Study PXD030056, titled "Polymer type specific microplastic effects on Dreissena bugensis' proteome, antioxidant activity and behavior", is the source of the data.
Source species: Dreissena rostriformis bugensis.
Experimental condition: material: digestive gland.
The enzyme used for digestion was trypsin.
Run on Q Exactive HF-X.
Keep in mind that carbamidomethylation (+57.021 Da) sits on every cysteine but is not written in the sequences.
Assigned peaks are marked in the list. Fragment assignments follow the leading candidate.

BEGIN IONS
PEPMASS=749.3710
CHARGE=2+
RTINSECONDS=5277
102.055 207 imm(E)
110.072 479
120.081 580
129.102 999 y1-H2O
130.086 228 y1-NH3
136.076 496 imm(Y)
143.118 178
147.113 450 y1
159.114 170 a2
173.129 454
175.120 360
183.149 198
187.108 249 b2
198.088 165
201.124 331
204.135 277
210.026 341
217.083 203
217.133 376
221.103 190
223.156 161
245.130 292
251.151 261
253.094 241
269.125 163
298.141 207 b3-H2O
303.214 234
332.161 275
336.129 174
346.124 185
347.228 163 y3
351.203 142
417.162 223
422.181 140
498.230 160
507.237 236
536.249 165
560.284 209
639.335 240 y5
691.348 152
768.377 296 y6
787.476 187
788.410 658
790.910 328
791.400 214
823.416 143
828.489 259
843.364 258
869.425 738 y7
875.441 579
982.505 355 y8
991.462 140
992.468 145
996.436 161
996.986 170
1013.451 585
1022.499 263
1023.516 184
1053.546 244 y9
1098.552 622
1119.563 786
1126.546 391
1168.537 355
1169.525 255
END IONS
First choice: VSEEALTEYESLK [high, 99%]
Calculated monoisotopic mass: 1496.7246 Da; Mass error: +1.9 ppm; Explained intensity: 26%; Cleavages seen: 8 of 12; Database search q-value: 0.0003; Precursor neutral mass: 1496.727 Da; Order not shown by the fragments: V1-S2, Y9-E10, S11-L12